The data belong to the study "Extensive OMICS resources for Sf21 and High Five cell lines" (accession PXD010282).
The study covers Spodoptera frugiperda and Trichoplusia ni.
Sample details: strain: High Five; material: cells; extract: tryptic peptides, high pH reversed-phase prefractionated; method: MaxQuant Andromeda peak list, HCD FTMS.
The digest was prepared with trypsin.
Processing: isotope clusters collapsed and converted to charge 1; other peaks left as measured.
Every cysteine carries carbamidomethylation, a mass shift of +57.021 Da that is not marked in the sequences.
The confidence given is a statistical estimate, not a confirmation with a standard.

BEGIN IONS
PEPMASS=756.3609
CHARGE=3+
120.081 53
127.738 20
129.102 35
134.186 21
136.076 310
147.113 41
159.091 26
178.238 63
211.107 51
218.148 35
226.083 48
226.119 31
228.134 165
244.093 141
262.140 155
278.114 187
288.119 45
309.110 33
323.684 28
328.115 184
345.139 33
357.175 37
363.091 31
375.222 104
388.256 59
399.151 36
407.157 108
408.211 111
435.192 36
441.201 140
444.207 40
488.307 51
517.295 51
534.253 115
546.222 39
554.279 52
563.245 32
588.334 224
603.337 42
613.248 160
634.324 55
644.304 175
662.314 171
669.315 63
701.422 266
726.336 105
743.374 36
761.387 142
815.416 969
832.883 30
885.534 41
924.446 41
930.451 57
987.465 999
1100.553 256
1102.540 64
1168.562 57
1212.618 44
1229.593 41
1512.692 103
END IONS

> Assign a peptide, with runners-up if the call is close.
  VQTDAFVYNEIGDPDDLIDK [confident, 99%]

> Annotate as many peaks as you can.
987.465 (y9) | 815.416 (y7) | 136.076 (Imm-Y) | 1100.553 (y10) | 278.114 (int YN) | 328.115 (int DPD) | 644.304 (b6-H2O) | 662.314 (b6) | 228.134 (b2) | 262.140 (y2) | 761.387 (b7) | 244.093 (int NE) | 441.201 (int PDDL) | 408.211 (y7^2+) | 407.157 (int YNE) | 375.222 (y3) | 930.451 (y8) | 634.324 (a6) | 120.081 (Imm-F) | 554.279 (int PDDLI) | 211.107 (b2-NH3) | 488.307 (y4) | 226.083 (int NE-H2O) | 288.119 (int TDA) | 603.337 (y5) | 924.446 (b8) | 147.113 (y1) | 1229.593 (y11) | 444.207 (b4) | 357.175 (int NEI) | 743.374 (b7-H2O) | 129.102 (y1-H2O) | 345.139 (int QTD)